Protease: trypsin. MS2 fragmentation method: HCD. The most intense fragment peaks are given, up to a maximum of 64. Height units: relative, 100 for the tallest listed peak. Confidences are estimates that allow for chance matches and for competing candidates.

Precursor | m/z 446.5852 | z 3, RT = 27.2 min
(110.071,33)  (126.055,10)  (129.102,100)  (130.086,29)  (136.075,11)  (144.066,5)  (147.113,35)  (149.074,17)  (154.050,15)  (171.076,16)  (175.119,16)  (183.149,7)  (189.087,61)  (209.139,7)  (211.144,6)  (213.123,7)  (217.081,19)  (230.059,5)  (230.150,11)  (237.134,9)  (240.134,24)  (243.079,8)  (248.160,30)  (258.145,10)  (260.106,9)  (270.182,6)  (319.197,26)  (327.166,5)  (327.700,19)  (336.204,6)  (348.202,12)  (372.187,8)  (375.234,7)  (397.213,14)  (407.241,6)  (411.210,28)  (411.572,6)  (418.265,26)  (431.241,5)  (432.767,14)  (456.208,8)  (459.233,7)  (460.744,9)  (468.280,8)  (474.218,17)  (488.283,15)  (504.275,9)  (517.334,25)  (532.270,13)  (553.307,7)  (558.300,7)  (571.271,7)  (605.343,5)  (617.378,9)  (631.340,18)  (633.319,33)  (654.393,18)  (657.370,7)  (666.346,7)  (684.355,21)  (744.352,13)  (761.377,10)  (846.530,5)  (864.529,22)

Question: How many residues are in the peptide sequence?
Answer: 12 residues.

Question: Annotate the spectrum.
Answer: 129.102 -> y(1)-H2O+, 189.087 -> a(2)+, 147.113 -> y(1)+, 110.071 -> H immonium, 248.160 -> y(2)+, 130.086 -> y(1)-NH3+, 411.210 -> b(7)++, 418.265 -> y(4)+, 319.197 -> y(3)+, 517.334 -> y(5)+, 240.134 -> int(EK-H2O), 864.529 -> y(8)+, 684.355 -> b(6)+, 327.700 -> y(6)++, 217.081 -> b(2)+, 654.393 -> y(6)+, 474.218 -> b(4)+, 488.283 -> y(9)-H2O++, 432.767 -> y(8)++, 348.202 -> int(PLH), 230.150 -> y(2)-H2O+, 258.145 -> int(EK), 237.134 -> int(HV), 460.744 -> b(8)++, 617.378 -> int(PLHVVA), 468.280 -> int(KEPL), 456.208 -> b(4)-H2O+, 571.271 -> b(5)+, 183.149 -> int(PL-CO), 666.346 -> b(6)-H2O+, 375.234 -> y(7)-H2O++, 209.139 -> int(HV-CO), 270.182 -> int(VVA), 407.241 -> int(HVVA), 211.144 -> int(PL), 336.204 -> int(HVV), 327.166 -> b(3)-H2O+

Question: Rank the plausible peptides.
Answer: SEKEPLHVVATK [99%]

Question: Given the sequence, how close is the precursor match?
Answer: Compared with the calculated m/z (446.5856), the error amounts to -1.0 ppm.

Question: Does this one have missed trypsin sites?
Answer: Yes; the enzyme missed 1, after K3.

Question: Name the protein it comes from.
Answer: Protein THEMIS (THEMIS, Q8N1K5), residues 360 to 371.

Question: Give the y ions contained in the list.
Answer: y1, y2, y3, y4, y5, y6 and y8.